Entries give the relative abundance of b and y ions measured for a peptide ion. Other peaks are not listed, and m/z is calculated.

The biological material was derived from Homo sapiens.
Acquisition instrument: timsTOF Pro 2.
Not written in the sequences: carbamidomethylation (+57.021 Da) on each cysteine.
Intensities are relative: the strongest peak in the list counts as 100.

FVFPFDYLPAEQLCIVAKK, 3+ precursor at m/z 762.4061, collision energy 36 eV
* 247.144 [61.43] = b2
* 346.245 [39.48] = y3
* 359.718 [27.20] = y6^2+
* 394.213 [32.45] = b3
* 416.260 [46.48] = y7^2+
* 445.313 [39.48] = y4
* 491.265 [21.92] = b4
* 544.810 [38.60] = y9^2+
* 558.397 [8.77] = y5
* 628.855 [45.61] = y11^2+
* 718.428 [74.56] = y6
* 824.442 [8.77] = y14^2+
* 831.512 [18.42] = y7
* 897.977 [22.80] = y15^2+
* 946.503 [54.39] = y16^2+
* 959.571 [11.40] = y8
* 1020.037 [8.77] = y17^2+
* 1088.613 [44.73] = y9
* 1256.703 [100.00] = y11
* 1369.787 [67.53] = y12
* 1647.877 [21.92] = y14

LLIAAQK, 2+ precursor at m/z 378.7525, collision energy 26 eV
* 227.175 [38.26] = b2
* 275.171 [36.74] = y2
* 340.259 [26.03] = b3
* 346.208 [30.62] = y3
* 417.246 [100.00] = y4
* 530.330 [54.10] = y5
* 643.414 [36.23] = y6

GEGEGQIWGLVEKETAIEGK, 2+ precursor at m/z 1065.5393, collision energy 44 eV
* 671.299 [45.83] = b7
* 857.379 [45.83] = b8
* 1103.594 [100.00] = y10
* 1216.678 [41.67] = y11
* 1273.700 [41.67] = y12
* 1459.779 [95.85] = y13

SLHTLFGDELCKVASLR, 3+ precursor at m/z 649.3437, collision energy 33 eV
* 337.221 [55.81] = y6^2+
* 338.182 [26.32] = b3
* 375.235 [32.64] = y3
* 417.237 [24.21] = y7^2+
* 439.230 [90.53] = b4
* 446.272 [27.37] = y4
* 473.779 [32.64] = y8^2+
* 538.300 [76.86] = y9^2+
* 545.341 [81.05] = y5
* 552.314 [21.06] = b5
* 624.324 [60.01] = y11^2+
* 673.436 [43.16] = y6
* 697.858 [100.00] = y12^2+
* 699.382 [10.53] = b6
* 754.401 [66.31] = y13^2+
* 756.404 [13.68] = b7
* 804.924 [63.13] = y14^2+
* 833.466 [36.84] = y7
* 871.431 [11.58] = b8
* 946.550 [37.89] = y8
* 1000.473 [33.69] = b9
* 1113.557 [44.21] = b10
* 1247.641 [13.68] = y11
* 1273.588 [11.58] = b11
* 1394.710 [25.27] = y12

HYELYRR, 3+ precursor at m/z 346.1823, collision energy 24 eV
* 301.130 [76.81] = b2
* 304.187 [85.60] = y4^2+
* 331.220 [16.00] = y2
* 368.709 [46.41] = y5^2+
* 430.172 [9.60] = b3
* 450.240 [100.00] = y6^2+
* 494.283 [31.20] = y3
* 543.256 [32.79] = b4
* 607.367 [42.41] = y4
* 736.410 [34.40] = y5

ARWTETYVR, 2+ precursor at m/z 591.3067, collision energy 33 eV
* 274.187 [31.35] = y2
* 437.251 [21.19] = y3
* 538.298 [55.91] = y4
* 644.315 [22.88] = b5
* 667.341 [9.32] = y5
* 745.363 [45.75] = b6
* 768.389 [44.07] = y6
* 908.426 [100.00] = b7
* 954.468 [33.06] = y7
* 1007.495 [49.15] = b8

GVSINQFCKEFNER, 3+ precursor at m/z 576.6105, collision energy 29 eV
* 418.204 [32.84] = y3
* 565.258 [16.42] = y8^2+
* 565.273 [100.00] = y4
* 629.288 [35.82] = y9^2+
* 686.309 [80.62] = y10^2+
* 694.315 [41.80] = y5
* 742.851 [16.42] = y11^2+
* 746.383 [20.90] = b7
* 777.356 [31.35] = b13^2+
* 786.367 [43.29] = y12^2+
* 822.410 [34.33] = y6
* 982.441 [14.93] = y7
* 1129.510 [58.20] = y8

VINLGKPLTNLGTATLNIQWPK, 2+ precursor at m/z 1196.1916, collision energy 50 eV
* 430.245 [22.22] = y3
* 440.287 [100.00] = b4
* 558.303 [66.65] = y4
* 625.403 [48.88] = b6
* 835.540 [22.22] = b8
* 898.515 [75.54] = y7
* 1163.715 [22.22] = b11
* 1341.753 [86.67] = y12
* 1455.795 [86.67] = y13

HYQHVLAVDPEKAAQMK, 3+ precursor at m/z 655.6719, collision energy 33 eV
* 301.130 [42.11] = b2
* 333.161 [63.82] = b5^2+
* 389.703 [50.00] = b6^2+
* 406.212 [6.58] = y3
* 425.222 [100.00] = b7^2+
* 429.188 [14.48] = b3
* 451.742 [46.70] = y8^2+
* 474.756 [36.84] = b8^2+
* 477.249 [7.24] = y4
* 532.270 [42.77] = b9^2+
* 548.286 [31.57] = y5
* 566.247 [18.42] = b4
* 645.317 [32.23] = b11^2+
* 650.850 [41.46] = y12^2+
* 665.315 [32.89] = b5
* 676.381 [15.14] = y6
* 744.883 [7.24] = b13^2+
* 768.914 [48.02] = y14^2+
* 778.399 [6.58] = b6
* 849.437 [22.36] = b7
* 902.476 [6.58] = y8
* 1017.503 [25.66] = y9
* 1187.609 [7.24] = y11
* 1289.627 [6.58] = b11

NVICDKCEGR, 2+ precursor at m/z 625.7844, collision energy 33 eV
* 327.203 [51.32] = b3
* 361.183 [100.00] = y3
* 521.214 [22.12] = y4
* 649.309 [54.00] = y5
* 764.336 [78.76] = y6
* 924.366 [68.16] = y7
* 1019.428 [43.36] = b8
* 1037.450 [96.48] = y8

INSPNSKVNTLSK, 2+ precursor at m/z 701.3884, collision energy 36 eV
* 228.134 [100.00] = b2
* 562.320 [14.28] = y5
* 613.294 [23.80] = b6
* 661.388 [29.76] = y6
* 876.515 [32.15] = y8
* 990.558 [45.24] = y9
* 1055.548 [27.39] = b10
* 1087.611 [13.10] = y10
* 1174.643 [55.96] = y11
* 1288.686 [54.79] = y12

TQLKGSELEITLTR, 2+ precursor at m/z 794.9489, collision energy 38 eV
* 230.114 [60.45] = b2
* 343.198 [31.40] = b3
* 471.293 [79.05] = b4
* 490.298 [27.91] = y4
* 528.314 [41.87] = b5
* 603.382 [27.91] = y5
* 615.346 [38.38] = b6
* 732.425 [37.21] = y6
* 845.509 [11.63] = y7
* 974.552 [11.63] = y8
* 986.515 [27.91] = b9
* 1061.584 [12.79] = y9
* 1118.605 [100.00] = y10
* 1246.700 [25.59] = y11
* 1359.784 [29.08] = y12

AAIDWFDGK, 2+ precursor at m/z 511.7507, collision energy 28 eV
* 204.134 [54.69] = y2
* 319.161 [100.00] = y3
* 371.193 [37.60] = b4
* 466.230 [54.69] = y4
* 652.309 [81.20] = y5
* 767.336 [91.46] = y6
* 880.420 [43.58] = y7
* 951.457 [22.22] = y8